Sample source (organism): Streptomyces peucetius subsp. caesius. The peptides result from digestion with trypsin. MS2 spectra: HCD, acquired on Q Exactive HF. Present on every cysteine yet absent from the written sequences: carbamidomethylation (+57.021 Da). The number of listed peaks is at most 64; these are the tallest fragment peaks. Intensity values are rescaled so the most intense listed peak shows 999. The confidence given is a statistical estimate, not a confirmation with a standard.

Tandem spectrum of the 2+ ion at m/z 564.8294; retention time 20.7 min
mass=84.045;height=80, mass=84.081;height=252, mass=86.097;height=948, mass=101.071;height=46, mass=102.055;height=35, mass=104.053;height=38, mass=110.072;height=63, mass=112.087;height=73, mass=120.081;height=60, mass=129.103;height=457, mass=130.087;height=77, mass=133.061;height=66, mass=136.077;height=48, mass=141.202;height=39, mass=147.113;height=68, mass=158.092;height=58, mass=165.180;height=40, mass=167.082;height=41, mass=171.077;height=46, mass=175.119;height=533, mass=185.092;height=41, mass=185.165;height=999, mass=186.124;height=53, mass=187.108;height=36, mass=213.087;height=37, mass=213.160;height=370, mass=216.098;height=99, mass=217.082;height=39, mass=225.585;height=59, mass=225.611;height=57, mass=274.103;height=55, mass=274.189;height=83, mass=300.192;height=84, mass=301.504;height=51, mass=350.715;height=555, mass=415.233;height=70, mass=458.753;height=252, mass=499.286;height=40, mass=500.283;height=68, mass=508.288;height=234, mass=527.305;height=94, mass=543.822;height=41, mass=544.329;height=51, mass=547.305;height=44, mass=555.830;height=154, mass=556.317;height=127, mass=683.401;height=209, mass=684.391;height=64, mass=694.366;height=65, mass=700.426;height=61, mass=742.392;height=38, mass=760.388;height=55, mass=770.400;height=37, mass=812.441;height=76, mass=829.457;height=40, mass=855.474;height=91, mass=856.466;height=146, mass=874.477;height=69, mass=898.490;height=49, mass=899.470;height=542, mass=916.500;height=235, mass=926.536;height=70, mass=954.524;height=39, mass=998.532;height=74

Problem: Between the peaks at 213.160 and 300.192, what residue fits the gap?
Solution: Gap 87.032: serine (S), residue mass 87.032.

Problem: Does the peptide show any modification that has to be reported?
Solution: No, none.

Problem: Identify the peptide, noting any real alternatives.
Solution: IVSEGVNRVR [99%]

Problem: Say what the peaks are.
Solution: imm(E-H2O) = 84.045; imm(L/I) = 86.097; imm(E) = 102.055; imm(R-NH3) = 112.087; y1-NH3 = 158.092; y1 = 175.119; a2 = 185.165; internal VS = 187.108; b2 = 213.160; internal SE = 217.082; internal SEG = 274.103; y2 = 274.189; b3 = 300.192; y6++ = 350.715; y7++ = 415.233; y8++ = 458.753; y9-H2O++ = 499.286; y9++ = 508.288; y4-NH3 = 527.305; y4 = 544.329; precursor-H2O++ = 555.830; precursor-NH3++ = 556.317; y6-NH3 = 683.401; y6 = 700.426; y7-NH3 = 812.441; y7 = 829.457; b8 = 855.474; y8-H2O = 898.490; y8-NH3 = 899.470; y8 = 916.500; b9 = 954.524; y9-NH3 = 998.532

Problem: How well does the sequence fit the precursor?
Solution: Theory gives m/z 564.8278; the error is then +2.8 ppm.

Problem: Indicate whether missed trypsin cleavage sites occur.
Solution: Number missed: 1, directly after R8.

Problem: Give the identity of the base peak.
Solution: m/z 185.165 represents a2, namely the first 2 residues (IV), charge 1+, minus CO.

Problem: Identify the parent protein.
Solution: Fe-S cluster assembly ATPase SufC (sufC, A0ABY6I3L4), residues 185 to 194.